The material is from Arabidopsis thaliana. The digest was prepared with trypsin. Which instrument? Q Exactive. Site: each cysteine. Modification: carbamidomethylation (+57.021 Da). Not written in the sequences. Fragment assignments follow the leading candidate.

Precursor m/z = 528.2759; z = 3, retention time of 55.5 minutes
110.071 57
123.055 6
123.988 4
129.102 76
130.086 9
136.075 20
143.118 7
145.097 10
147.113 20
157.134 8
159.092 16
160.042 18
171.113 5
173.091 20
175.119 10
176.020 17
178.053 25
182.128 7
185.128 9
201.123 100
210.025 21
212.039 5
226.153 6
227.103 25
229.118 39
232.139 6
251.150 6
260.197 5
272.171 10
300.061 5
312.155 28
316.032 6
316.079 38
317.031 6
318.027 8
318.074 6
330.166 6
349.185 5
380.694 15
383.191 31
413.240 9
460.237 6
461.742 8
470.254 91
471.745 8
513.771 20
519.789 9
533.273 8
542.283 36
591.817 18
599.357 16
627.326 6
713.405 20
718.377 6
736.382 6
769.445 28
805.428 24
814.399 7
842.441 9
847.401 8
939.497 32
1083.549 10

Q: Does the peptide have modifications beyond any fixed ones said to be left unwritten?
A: No, none to report.

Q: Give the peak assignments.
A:
175.12 → y1+
232.14 → y2+
599.36 → y6+
713.41 → y7+
842.44 → y8+
939.50 → y9+
470.25 → y9++
513.77 → y10++
1083.55 → y11+
542.28 → y11++
591.82 → y12++
627.33 → y13++
229.12 → b2+
330.17 → b3+
461.74 → y9-NH3++
533.27 → y11-H2O++
312.16 → b3-H2O+
383.19 → b4-H2O+
201.12 → a2+
143.12 → internal-AV-CO
145.10 → internal-TA-CO
171.11 → internal-AV
173.09 → internal-TA
227.10 → internal-PE

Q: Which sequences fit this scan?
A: {"DLTAVGSPENAPAKGR": "very strong, 99%"}

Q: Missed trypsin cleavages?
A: Uncut after K14; total 1.

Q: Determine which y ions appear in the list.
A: y1, y2, y6, y7, y8, y9, y10, y11, y12 and y13.

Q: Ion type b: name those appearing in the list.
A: b2 and b3.